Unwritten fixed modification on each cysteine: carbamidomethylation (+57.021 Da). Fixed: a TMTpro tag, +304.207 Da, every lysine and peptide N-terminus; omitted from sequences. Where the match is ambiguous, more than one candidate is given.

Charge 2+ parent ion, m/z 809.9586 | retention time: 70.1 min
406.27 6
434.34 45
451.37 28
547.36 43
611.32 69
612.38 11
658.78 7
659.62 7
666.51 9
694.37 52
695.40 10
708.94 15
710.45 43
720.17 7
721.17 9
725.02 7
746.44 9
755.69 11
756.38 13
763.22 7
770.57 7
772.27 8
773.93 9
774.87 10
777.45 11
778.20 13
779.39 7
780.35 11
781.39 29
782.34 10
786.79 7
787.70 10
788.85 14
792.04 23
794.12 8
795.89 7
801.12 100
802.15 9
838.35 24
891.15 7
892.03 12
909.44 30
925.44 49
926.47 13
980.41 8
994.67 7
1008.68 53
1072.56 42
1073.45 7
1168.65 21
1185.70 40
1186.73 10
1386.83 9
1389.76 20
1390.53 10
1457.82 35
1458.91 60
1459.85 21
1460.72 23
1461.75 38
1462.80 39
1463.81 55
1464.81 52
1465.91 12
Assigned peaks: 451.37 -> y1, 611.32 -> y2, 710.45 -> y3, 838.35 -> y4, 925.44 -> y5, 1072.56 -> y6, 1185.70 -> y7, 434.34 -> b1, 547.36 -> b2, 694.37 -> b3, 781.39 -> b4, 909.44 -> b5, 1008.68 -> b6, 406.27 -> a1, 666.51 -> a3, 1168.65 -> b7 or y7-17, 801.12 -> precursor-18^2, 612.38 -> y2 13C, 695.40 -> b3 13C, 782.34 -> b4 13C, 926.47 -> y5 13C, 1073.45 -> y6 13C, 1186.73 -> y7 13C
Plausible peptides:
1. ELFSQVCK, almost certain, 99%
Explained intensity: 53%
Observed mass: 1617.903 Da
Stretches of unproven order: none

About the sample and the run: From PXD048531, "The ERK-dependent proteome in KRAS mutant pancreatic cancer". The biological source of the sample is Homo sapiens. Experimental condition: material: cultured cells; health: pancreatic ductal adenocarcinoma (KRAS mutant); extract: total peptides (global proteome); multiplexed conditions: SCH772984 1 uM vs vehicle (DMSO), 1 h and 24 h; fraction: 15. The proteins underwent trypsin digestion. Setup: Orbitrap Fusion Lumos, CID. Low-resolution MS/MS; allow 0.5 m/z on fragment masses.